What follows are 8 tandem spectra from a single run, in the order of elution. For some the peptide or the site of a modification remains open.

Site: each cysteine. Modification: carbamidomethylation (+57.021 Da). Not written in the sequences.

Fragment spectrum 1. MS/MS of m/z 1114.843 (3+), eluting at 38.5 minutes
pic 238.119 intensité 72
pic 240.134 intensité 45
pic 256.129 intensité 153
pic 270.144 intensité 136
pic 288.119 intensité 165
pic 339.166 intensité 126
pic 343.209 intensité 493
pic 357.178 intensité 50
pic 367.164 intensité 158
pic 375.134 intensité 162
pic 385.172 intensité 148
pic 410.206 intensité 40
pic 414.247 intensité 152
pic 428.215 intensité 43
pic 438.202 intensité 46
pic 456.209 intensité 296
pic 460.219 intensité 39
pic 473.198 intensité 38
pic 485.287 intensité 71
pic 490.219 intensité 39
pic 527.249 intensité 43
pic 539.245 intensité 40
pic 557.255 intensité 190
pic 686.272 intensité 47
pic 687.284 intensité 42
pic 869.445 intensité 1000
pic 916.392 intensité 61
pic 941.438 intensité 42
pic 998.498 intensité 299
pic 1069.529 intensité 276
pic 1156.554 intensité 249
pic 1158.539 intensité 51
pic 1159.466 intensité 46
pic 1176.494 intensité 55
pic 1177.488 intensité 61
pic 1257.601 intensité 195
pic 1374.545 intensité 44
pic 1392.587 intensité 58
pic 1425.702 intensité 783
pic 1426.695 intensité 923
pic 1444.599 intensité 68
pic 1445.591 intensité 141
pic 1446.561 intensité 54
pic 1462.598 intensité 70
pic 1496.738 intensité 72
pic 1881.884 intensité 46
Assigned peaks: nothing assigned
Plausible peptides: no reliable match

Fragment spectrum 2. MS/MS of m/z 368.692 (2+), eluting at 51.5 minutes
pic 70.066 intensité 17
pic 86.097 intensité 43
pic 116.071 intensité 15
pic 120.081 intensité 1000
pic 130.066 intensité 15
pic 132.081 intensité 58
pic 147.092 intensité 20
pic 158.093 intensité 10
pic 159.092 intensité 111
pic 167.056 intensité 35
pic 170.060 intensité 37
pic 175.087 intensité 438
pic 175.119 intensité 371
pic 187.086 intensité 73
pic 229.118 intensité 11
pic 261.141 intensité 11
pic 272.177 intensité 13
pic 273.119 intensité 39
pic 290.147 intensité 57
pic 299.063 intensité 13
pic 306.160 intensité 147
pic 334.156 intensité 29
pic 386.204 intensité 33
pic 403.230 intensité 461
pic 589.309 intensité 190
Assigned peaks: nothing assigned
Plausible peptides: unassigned

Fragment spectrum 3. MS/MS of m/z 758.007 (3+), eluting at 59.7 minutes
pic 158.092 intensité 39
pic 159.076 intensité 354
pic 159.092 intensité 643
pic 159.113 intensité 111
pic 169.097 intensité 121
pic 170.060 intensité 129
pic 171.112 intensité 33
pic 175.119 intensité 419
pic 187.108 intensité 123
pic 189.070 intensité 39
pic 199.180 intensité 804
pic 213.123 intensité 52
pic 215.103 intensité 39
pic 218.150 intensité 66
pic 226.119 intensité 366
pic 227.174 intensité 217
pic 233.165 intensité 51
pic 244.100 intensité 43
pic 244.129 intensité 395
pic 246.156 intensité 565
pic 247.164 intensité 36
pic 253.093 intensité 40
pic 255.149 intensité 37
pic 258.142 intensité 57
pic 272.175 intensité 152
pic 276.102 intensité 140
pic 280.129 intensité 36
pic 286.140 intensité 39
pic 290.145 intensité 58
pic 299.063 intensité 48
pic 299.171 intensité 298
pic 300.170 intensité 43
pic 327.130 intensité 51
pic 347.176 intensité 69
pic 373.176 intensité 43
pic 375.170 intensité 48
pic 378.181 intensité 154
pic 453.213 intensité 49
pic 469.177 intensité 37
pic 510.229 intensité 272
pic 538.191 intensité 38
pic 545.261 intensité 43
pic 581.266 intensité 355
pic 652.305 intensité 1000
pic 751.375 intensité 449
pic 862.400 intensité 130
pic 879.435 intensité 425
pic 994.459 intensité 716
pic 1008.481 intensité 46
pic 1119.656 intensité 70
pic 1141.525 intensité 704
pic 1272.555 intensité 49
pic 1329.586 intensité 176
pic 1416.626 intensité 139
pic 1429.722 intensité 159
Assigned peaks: nothing assigned
Plausible peptides: no confident match
Several fragments fit a peptide of similar m/z: VSGMFDQVAAGYDR, 2+, precursor 758.34. Ions: 175.119: y1, 187.108: b2, 244.129: b3, 290.145: y2, 375.170: b4, 453.213: y3, 510.229: y4, 581.266: y5, 652.305: y6, 751.375: y7, 879.435: y8, 994.459: y9, 1141.525: y10, 1329.586: y12, 1416.626: y13

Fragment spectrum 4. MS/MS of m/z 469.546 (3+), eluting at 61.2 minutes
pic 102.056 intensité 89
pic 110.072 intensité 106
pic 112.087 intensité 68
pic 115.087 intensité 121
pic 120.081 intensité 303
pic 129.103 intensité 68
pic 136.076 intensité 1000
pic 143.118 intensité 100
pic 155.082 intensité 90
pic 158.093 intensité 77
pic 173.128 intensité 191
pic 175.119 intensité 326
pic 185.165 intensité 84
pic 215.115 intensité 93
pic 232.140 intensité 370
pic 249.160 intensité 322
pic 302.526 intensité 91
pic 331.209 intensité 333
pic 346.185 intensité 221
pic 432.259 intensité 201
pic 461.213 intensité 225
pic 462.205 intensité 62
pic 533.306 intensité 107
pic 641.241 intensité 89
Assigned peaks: 175.119: y1 +R, 232.140: y2 +G, 461.213: y4 +ND, 158.093: y1-NH3, 215.115: y2-NH3, 110.072: Imm-H, 112.087: Imm-R-NH3
Plausible peptides:
* TMHGDPHVANDGR | 85%
Modifications: none; Bond coverage: 3 of 12; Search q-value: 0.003

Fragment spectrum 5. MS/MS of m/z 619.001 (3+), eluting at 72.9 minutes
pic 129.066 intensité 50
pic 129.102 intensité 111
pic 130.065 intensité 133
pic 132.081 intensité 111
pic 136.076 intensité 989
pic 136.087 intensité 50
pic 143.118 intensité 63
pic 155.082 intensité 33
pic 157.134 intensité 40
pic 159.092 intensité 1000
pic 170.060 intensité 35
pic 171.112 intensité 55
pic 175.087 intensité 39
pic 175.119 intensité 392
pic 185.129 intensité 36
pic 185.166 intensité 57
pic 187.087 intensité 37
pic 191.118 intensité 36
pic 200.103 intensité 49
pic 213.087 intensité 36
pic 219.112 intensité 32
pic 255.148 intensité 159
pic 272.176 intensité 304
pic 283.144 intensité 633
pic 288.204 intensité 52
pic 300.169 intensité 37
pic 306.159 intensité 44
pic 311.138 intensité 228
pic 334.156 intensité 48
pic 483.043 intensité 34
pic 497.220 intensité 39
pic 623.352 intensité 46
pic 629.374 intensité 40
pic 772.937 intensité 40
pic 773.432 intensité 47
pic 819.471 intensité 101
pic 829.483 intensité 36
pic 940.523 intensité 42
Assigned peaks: 175.119: y1 +R, 623.352: y12++, 772.937: y14++ +WI, 311.138: b2 +YF, 497.220: b3 +W, 629.374: y5-NH3, 283.144: a2, 129.066: internal AG, 157.134: internal IA-CO, 185.129: internal IA, 272.176: internal WI-CO, 300.169: internal WI, 306.159: internal FW-CO, 334.156: internal FW, 136.076: Imm-Y, 159.092: Imm-W, 773.432: y14++ iso1
Plausible peptides:
* YFWIAGESGVVTTLRR | 40%

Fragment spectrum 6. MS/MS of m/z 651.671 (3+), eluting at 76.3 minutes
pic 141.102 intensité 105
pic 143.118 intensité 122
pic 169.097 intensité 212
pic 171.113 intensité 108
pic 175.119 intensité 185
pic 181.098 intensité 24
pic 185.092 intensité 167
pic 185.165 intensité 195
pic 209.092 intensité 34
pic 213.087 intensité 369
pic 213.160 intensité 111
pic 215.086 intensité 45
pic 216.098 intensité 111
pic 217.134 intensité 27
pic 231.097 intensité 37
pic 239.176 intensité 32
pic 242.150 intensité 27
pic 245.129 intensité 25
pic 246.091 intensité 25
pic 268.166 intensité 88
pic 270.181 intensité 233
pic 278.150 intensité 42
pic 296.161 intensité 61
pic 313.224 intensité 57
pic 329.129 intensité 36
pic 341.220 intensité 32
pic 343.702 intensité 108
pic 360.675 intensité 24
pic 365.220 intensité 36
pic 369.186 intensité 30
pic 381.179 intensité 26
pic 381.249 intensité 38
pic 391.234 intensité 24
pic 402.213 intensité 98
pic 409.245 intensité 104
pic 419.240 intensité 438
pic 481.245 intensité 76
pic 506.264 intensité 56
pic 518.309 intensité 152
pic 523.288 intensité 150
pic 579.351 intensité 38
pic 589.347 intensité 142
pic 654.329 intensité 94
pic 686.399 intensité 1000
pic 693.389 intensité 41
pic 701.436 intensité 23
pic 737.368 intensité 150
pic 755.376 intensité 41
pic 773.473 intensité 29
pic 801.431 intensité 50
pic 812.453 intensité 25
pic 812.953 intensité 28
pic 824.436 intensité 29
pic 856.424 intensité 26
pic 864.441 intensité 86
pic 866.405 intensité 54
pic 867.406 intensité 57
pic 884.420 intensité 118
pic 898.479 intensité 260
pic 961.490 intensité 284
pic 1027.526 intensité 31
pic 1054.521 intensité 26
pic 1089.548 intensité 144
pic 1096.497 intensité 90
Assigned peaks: 175.119: y1 +R, 419.240: y3 +PF, 518.309: y4 +V, 589.347: y5 +A, 686.399: y6 +P, 343.702: y6++, 801.431: y7 +D, 898.479: y8 +P, 1027.526: y9 +E, 171.113: b2 +VA, 268.166: b3 +P, 365.220: b4 +P, 579.351: b6 +TI, 693.389: b7 +N, 824.436: b8 +M, 1054.521: b10 +TE, 402.213: y3-NH3, 143.118: a2, 141.102: internal AP-CO, 169.097: internal AP, 185.092: internal PD-CO, 213.087: internal PD, 217.134: internal PF-CO, 231.097: internal TE, 245.129: internal PF, 246.091: internal NM, 278.150: internal PPT-H2O, 296.161: internal PPT, 381.179: internal PDPA, 409.245: internal PPTI, 523.288: internal PPTIN, 654.329: internal PPTINM
Plausible peptides:
* VAPPTINMTEPDPAVPFR selected as M+1 | 90%
Modifications: none; Bond coverage: 14 of 17
Apparently also in the isolation window: VLGAPPFSWATR, 2+, precursor 651.35. Ions: 213.160: b2, 270.181: b3, 341.220: b4, 864.441: y7, 961.490: y8, 1089.548: y10

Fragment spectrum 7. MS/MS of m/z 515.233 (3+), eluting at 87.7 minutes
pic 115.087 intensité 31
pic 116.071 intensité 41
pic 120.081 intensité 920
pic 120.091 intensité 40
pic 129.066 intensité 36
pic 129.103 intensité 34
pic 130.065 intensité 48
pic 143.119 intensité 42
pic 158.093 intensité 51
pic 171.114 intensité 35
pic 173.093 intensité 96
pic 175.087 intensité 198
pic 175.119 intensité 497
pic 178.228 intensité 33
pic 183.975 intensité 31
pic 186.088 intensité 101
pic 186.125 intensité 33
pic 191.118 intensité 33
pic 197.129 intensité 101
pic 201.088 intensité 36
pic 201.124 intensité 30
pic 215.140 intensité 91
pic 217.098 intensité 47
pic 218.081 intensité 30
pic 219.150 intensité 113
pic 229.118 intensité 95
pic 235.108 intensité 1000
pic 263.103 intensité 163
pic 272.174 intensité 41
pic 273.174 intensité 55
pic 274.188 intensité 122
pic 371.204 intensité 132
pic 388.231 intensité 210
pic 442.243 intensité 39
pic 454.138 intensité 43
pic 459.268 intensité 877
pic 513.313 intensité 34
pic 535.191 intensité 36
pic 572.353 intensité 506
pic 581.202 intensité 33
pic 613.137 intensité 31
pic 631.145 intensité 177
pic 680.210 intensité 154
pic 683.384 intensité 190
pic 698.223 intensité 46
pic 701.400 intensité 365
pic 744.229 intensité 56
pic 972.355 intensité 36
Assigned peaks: nothing assigned
Plausible peptides: no peptide assigned

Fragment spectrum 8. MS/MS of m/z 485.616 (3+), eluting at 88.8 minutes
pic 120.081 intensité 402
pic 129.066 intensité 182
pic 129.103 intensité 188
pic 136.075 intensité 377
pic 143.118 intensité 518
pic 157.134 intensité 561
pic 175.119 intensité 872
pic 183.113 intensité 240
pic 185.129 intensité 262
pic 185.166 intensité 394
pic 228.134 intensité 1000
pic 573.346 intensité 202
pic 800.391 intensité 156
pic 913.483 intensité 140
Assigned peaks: 175.119: y1 +R, 573.346: y4 +LRE, 129.066: b2 +AG, 228.134: b3 +V, 800.391: y6-NH3, 913.483: y7-NH3, 157.134: internal LA-CO, 185.129: internal LA
Plausible peptides:
* AGVLALLEDLRER | 80%

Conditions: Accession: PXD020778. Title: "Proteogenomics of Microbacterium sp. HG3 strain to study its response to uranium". The sample was obtained from Microbacterium sp. Experimental condition: strain: HG3. Digestion: trypsin. Spectrometer: Q Exactive HF.